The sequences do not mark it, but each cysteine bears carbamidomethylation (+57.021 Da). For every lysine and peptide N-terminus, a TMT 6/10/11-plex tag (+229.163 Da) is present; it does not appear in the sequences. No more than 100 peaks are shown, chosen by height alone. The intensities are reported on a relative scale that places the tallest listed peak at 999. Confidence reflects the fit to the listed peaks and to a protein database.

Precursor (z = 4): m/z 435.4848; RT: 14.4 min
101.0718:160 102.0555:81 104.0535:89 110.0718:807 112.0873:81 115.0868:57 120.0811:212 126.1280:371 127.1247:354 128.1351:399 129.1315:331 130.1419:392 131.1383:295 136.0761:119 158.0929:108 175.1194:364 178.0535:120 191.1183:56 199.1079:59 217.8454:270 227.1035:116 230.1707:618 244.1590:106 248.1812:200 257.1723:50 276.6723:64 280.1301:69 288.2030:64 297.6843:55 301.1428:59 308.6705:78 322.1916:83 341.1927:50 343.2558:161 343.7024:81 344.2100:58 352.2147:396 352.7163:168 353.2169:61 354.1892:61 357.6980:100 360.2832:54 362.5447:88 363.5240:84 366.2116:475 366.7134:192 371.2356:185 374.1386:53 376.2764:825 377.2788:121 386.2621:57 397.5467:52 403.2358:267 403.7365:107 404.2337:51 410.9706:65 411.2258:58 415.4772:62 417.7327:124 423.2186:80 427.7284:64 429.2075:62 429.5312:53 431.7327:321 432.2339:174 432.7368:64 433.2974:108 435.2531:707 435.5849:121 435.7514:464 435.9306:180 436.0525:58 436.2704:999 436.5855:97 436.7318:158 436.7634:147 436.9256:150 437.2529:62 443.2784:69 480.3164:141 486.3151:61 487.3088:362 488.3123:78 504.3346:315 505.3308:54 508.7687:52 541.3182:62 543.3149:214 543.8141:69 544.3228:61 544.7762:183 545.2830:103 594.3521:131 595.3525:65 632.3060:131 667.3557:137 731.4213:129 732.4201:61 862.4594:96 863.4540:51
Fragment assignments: 376.2764 y1 +K, 504.3346 y2 +Q, 343.2558 b1 +I, 480.3164 b2 +H, 594.3521 b3 +N, 297.6843 b3 2+, 731.4213 b4 +H, 366.2116 b4 2+, 862.4594 b5 +M, 431.7327 b5 2+, 544.7762 b7 2+ +PE, 363.5240 b7 3+, 487.3088 y2-NH3, 244.1590 y2-NH3 2+, 357.6980 b4-NH3 2+, 423.2186 b5-NH3 2+, 374.1386 internal PEM[+15.9949], 101.0718 imm(Q), 102.0555 imm(E), 104.0535 imm(M), 110.0718 imm(H), 230.1707 whole tag, 126.1280 reporter ion, 127.1247 reporter ion, 128.1351 reporter ion, 129.1315 reporter ion, 130.1419 reporter ion, 131.1383 reporter ion, 366.7134 b4 2+ 13C, 377.2788 y1 13C, 432.2339 b5 2+ 13C, 432.7368 b5 2+ 13C2, 488.3123 y2-NH3 13C, 545.2830 b7 2+ 13C, 595.3525 b3 13C, 732.4201 b4 13C
Possible peptides:
1. IHNHMPEM[+15.9949]QK, probability 99%
Chemical formula: C69[13C]8H125N19[15N]2O20S2
Precursor error: +2.3 ppm
Backbone bonds with an ion: 8 of 9
Protein: OXA1L, mitochondrial inner membrane protein (Oxa1l, D3ZRH1)
Position in protein: 230-239
Organism: Rattus norvegicus
Order not shown by the fragments: P6-E7

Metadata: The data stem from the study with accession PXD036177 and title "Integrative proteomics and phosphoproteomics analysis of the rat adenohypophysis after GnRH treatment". Taxonomy: Rattus norvegicus. The sample: material: adenohypophysis; multiplexed conditions: negative control and GnRH (gonadorelin) treated. Digestion enzyme: trypsin. The fragmentation method was HCD, and the measurements were made on Q Exactive HF.